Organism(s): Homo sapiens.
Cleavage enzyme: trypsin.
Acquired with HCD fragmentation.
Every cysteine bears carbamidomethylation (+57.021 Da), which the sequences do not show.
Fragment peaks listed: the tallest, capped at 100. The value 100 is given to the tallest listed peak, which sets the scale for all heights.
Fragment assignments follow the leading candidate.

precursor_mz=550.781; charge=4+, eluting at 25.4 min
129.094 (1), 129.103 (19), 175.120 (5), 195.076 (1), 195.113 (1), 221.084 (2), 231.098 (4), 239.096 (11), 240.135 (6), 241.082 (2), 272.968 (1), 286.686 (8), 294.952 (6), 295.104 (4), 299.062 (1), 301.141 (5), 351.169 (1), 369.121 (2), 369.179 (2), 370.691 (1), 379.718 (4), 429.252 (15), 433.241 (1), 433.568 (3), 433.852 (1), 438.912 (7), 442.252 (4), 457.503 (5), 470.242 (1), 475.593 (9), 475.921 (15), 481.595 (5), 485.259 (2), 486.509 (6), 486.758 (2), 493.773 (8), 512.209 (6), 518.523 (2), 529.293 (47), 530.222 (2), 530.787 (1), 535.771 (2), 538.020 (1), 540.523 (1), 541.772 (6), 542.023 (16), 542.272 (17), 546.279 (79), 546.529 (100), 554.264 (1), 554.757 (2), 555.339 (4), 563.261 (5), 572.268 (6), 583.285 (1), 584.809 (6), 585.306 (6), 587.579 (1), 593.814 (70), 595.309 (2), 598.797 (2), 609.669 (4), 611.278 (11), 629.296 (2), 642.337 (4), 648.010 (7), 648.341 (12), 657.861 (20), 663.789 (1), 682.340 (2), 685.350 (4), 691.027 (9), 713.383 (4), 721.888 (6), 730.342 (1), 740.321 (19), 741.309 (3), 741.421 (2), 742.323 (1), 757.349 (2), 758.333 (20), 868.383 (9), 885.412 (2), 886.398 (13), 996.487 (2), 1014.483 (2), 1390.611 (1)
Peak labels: y1 = 175.120; y4++ = 286.686; y6++ = 379.718; y7++ = 429.252; y8++ = 493.773; y9++ = 529.293; y10++ = 593.814; y11++ = 657.861; y11+++ = 438.912; y12++ = 721.888; y12+++ = 481.595; y15+++ = 609.669; y15++++ = 457.503; y16+++ = 648.010; y17+++ = 691.027; y17++++ = 518.523; b4 = 530.222; b5 = 629.296; b6 = 758.333; b7 = 886.398; b8 = 1014.483; b9++ = 572.268; y3-NH3 = 442.252; y4-NH3 = 555.339; y8-NH3++ = 485.259; y10-H2O++ = 584.809; y10-NH3++ = 585.306; y12-NH3++ = 713.383; b2-H2O = 241.082; b4-H2O = 512.209; b5-H2O = 611.278; b6-H2O = 740.321; b6-NH3 = 741.309; b7-H2O = 868.383; b9-H2O++ = 563.261; b11-NH3++ = 663.789; a2 = 231.098; a6 = 730.342; prec-H2O++++ = 546.279; prec-NH3++++ = 546.529; y16+++ 13C = 648.341
Proposed peptide: EEDRVEQKEAEVGELQRR (confidence 99%)
PTMs: none | Molecular formula: C89H150N30O35 | Calculated mass: 2199.0880 Da | Source protein: Tuftelin (TUFT1, Q9NNX1) | Residues: 218-235 | Taxon: Homo sapiens